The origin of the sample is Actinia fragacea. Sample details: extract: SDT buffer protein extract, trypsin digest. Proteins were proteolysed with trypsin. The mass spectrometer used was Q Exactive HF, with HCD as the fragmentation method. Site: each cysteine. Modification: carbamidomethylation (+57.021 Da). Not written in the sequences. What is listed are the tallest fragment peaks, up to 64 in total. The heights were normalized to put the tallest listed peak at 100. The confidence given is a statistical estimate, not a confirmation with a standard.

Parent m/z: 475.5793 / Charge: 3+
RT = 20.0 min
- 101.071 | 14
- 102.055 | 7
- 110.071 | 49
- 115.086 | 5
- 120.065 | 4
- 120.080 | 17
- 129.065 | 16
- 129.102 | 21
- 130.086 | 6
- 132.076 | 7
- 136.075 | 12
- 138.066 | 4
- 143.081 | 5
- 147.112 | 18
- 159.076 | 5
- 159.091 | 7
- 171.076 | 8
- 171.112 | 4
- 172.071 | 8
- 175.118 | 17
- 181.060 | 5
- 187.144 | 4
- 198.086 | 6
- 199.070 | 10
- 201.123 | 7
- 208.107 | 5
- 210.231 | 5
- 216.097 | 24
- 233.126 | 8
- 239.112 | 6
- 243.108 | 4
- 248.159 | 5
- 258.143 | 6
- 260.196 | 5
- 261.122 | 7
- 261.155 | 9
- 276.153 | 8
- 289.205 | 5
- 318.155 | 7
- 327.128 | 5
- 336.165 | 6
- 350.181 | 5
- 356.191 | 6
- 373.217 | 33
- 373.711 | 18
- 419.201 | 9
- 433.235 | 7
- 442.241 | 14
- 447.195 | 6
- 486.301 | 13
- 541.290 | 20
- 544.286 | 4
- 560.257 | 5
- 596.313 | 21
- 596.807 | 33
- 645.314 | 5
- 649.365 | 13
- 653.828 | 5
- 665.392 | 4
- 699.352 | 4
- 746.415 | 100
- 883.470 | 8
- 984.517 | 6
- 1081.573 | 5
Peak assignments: 175.118 y1, 373.217 y3, 486.301 y4, 649.365 y5, 746.415 y6, 373.711 y6++, 883.470 y7, 442.241 y7++, 984.517 y8, 1081.573 y9, 541.290 y9++, 216.097 b2, 356.191 y3-NH3, 433.235 y7-H2O++, 596.313 y10-H2O++, 596.807 y10-NH3++, 653.828 y11-NH3++, 198.086 b2-H2O, 199.070 b2-NH3, 327.128 b3-NH3, 233.126 internal PY-CO, 239.112 internal TH, 243.108 internal NQ, 261.122 internal PY, 318.155 internal PTH-H2O, 336.165 internal PTH, 101.071 imm Q, 110.071 imm H, 136.075 imm Y
Hits:
1. TNQPTHPYLPTR - 99%
Molecular formula: C63H97N19O19
Calculated mass: 1423.7208 Da
Precursor error: -3.3 ppm
Explained intensity: 66%
Cleavages seen: 9 of 11
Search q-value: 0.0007